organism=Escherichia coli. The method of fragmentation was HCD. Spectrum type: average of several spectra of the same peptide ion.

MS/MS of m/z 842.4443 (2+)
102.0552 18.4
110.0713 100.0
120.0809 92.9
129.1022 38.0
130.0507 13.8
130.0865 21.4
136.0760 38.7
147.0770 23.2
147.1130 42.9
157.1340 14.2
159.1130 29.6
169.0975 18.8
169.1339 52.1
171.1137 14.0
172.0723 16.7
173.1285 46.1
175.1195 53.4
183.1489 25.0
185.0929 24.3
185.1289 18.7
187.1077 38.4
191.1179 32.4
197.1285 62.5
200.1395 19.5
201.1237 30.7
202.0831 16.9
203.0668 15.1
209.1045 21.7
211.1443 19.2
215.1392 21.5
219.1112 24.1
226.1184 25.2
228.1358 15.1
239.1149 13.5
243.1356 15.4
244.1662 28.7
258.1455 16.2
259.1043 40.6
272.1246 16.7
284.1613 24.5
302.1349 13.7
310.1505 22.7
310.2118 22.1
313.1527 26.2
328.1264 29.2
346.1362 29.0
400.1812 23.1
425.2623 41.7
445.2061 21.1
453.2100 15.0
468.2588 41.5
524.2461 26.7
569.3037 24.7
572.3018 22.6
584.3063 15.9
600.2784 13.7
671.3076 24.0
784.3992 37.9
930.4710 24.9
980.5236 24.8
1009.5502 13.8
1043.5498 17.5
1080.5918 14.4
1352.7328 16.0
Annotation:
110.0713,H immonium
120.0809,F immonium
175.1195,y1
425.2623,y3
191.1179,a2
219.1112,b2
102.0552,E immonium
1352.7328,y12
1080.5918,y9
1009.5502,y8
302.1349,int. TAE
Assignment: AFLGNTAEQVIDHLR, good
Mods: none
Monoisotopic mass: 1682.8740 Da
Backbone bonds with an ion: 6 of 14
Source protein: Universal stress protein E (uspE, P0AAC0)
Protein positions: 279-293
Organism: Escherichia coli
Order taken from the database: A1-F2, G4-T6, E8-D12, H13-L14